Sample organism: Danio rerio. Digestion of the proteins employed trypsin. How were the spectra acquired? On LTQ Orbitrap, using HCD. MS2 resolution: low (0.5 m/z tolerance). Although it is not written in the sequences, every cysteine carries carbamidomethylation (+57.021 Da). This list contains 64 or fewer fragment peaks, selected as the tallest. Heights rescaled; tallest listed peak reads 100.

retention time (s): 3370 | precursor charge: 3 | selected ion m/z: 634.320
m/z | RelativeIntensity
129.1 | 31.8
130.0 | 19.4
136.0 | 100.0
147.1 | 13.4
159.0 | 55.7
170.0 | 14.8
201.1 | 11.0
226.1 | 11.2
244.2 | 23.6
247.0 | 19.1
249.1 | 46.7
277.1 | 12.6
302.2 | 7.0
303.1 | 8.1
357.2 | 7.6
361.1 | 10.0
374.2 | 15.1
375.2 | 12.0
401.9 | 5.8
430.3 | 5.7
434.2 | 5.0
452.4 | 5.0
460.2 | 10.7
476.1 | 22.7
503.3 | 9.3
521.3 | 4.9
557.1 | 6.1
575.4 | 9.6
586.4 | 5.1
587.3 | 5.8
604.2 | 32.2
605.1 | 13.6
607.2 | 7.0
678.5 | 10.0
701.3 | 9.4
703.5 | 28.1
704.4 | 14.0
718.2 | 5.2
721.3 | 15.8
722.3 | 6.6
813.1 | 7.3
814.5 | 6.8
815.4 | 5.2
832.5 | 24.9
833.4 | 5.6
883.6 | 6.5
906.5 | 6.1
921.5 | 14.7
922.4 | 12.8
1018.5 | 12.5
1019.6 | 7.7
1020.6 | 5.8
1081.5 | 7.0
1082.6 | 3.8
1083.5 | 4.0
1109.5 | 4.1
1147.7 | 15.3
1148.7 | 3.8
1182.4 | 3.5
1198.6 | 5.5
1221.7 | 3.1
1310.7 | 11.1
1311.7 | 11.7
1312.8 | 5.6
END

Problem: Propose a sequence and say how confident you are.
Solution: YLADKYEWEVTEARK
Conf.: confident

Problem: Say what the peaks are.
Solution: imm Y (136.0); imm W (159.0); a(2) (249.1); y(5) (604.2); y(1)-H2O (129.1); y(6) (703.5); y(7) (832.5); y(9) (1147.7); y(3) (374.2); y(6) iso1 (704.4); y(5) iso1 (605.1); y(1) (147.1); b(2) (277.1); y(8) (1018.5); y(10) (1310.7); y(4) (503.3); y(2) or y(5)++ (303.1); y(8) iso1 (1019.6); y(3)-NH3 (357.2); y(13)++ (813.1); y(7)-H2O (814.5); y(5)-NH3 (587.3); y(7) iso1 (833.4); b(9) (1198.6); y(5)-H2O (586.4); y(9) iso1 (1148.7)

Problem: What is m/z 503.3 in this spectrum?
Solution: m/z 503.3 = y(4); the last 4 residues (EARK), charge 1+.